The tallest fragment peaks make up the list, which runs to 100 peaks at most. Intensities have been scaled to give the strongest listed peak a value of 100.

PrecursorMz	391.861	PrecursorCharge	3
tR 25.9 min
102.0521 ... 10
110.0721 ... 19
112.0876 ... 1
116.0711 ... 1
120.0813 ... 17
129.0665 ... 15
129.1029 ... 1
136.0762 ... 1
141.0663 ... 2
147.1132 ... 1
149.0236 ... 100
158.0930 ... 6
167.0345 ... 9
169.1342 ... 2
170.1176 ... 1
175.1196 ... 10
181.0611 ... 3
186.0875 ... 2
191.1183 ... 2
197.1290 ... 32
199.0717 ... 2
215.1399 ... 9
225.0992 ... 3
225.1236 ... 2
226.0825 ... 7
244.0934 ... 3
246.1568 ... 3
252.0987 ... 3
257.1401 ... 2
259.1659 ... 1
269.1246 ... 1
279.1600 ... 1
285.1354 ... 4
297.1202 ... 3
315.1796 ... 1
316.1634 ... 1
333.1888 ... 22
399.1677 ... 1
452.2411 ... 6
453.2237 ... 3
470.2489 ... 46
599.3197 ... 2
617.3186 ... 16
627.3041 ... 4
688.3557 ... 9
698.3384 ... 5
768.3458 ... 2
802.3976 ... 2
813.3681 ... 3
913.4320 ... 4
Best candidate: EIENAFHSAR, 99%
Elemental formula: C50H76N16O17 | Monoisotopic mass: 1172.5574 Da | Bond coverage: 7 of 9 | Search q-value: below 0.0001 | Precursor neutral mass: 1172.561 Da
Fragment matches: Imm-H = 110.0721, Imm-R-NH3 = 112.0876, Imm-F = 120.0813, y1-NH3 = 158.0930, y1 = 175.1196, int NA = 186.0875, a2 = 215.1399, int HS = 225.0992, b2-H2O = 225.1236, int EN-H2O = 226.0825, int EN = 244.0934, y2 = 246.1568, int FH-CO = 257.1401, int FH = 285.1354, y3-H2O = 315.1796, y3-NH3 = 316.1634, y3 = 333.1888, y4-H2O = 452.2411, y4-NH3 = 453.2237, y4 = 470.2489, y5 = 617.3186, y6 = 688.3557, y7 = 802.3976, y8-H2O = 913.4320

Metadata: Sample details: material: cell pellet. The digesting enzyme was trypsin. The data come from Q Exactive.